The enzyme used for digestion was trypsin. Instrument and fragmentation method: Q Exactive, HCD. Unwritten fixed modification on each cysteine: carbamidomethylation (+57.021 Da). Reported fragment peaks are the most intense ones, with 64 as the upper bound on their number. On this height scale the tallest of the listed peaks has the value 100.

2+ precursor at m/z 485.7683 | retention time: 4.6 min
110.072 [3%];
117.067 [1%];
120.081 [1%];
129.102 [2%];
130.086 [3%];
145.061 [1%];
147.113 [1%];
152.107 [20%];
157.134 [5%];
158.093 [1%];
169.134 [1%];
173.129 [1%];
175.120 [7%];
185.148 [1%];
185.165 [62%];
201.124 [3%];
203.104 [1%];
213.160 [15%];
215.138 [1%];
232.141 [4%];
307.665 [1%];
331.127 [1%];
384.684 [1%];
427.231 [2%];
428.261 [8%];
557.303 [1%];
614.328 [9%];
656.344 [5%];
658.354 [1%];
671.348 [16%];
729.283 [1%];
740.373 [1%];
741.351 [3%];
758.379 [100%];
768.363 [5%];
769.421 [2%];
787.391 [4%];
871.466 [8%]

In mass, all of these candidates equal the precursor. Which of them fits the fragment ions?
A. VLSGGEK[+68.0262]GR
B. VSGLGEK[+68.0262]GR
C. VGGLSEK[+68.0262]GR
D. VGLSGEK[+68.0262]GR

A; VLSGGEK[+68.0262]GR. Matched fragment ions of the b and y series: 10 for A, 7 for B, 5 for C and 7 for D.

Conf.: 99%
Fragment ions: 758.38 y7 | 185.17 a2 | 671.35 y6 | 213.16 b2 | 614.33 y5 | 871.47 y8 | 428.26 y3 | 175.12 y1 | 232.14 y2 | 201.12 int(LS) | 741.35 y7-NH3 | 427.23 y8-H2O(2+) | 173.13 int(LS-CO) | 740.37 y7-H2O | 557.30 y4 | 331.13 int(SGGE) | 145.06 int(SG) | 117.07 int(SG-CO) | 307.67 y5(2+) | 158.09 y1-NH3